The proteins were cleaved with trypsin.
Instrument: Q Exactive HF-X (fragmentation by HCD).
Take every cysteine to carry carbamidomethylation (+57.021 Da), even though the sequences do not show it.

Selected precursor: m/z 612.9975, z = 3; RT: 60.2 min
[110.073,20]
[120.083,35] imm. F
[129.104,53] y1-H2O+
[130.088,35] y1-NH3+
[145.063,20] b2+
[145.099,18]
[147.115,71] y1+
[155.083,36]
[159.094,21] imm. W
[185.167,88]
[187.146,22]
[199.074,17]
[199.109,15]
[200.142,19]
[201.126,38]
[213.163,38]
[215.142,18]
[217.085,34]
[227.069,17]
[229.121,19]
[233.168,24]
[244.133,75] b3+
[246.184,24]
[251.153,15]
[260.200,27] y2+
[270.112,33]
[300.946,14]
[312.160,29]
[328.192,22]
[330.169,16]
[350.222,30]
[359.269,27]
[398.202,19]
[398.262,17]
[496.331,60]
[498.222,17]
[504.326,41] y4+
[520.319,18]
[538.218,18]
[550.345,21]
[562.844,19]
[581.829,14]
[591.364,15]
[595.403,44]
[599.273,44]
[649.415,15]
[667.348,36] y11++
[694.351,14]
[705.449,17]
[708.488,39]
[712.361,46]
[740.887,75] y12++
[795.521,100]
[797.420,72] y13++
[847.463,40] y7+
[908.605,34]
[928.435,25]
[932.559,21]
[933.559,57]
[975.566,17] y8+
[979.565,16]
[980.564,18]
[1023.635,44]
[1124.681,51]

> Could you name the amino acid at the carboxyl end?
K = lysine.

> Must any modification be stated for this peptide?
None.

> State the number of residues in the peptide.
Peptide length = 16 residues.

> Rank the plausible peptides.
SGVLFGDWKDVEPFLK, 99%

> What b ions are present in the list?
b2 and b3.

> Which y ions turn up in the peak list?
y1, y2, y4, y7, y8, y11, y12 and y13.